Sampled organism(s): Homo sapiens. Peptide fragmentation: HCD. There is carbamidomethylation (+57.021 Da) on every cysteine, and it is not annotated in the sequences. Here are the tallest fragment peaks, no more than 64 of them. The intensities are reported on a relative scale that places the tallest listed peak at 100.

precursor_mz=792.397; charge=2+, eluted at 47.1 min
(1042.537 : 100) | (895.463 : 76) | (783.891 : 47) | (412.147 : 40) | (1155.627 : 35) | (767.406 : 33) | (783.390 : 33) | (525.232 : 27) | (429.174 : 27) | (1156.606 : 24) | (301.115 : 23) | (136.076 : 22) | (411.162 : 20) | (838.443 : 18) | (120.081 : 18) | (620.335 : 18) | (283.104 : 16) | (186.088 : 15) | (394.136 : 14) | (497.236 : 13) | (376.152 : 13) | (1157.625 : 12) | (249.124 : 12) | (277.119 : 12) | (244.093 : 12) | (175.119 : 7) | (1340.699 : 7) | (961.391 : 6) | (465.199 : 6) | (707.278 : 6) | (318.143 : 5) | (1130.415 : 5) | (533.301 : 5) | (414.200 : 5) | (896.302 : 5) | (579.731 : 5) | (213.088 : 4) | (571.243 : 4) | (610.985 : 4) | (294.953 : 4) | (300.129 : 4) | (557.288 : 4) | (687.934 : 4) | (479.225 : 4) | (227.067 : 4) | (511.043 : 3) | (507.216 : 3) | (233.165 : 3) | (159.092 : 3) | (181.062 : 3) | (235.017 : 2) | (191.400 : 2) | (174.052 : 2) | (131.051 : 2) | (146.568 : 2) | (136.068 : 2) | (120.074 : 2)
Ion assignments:
y1: 175.119
y5: 533.301
y6: 620.335
y7: 767.406
y8: 838.443
y9: 895.463
y10: 1042.537
y11: 1155.627
y13: 1340.699
b2: 244.093
b3: 301.115
b4: 429.174
b2-NH3: 227.067
b3-H2O: 283.104
b4-H2O: 411.162
b4-NH3: 412.147
b5-NH3: 525.232
prec-H2O^2: 783.390
int(GQ): 186.088
int(DGQI): 414.200
Imm-F: 120.081
prec-H2O^2+i: 783.891
Sequence: QDGQIFGAFSSSAIR
Reliability: 99%
Modifications: none; Elemental formula: C69H106N20O23; Calculated mass: 1582.7740 Da; Matched intensity: 73%; Bonds covered: 10 of 14; Protein's organism: Homo sapiens; Precursor neutral mass: 1582.779 Da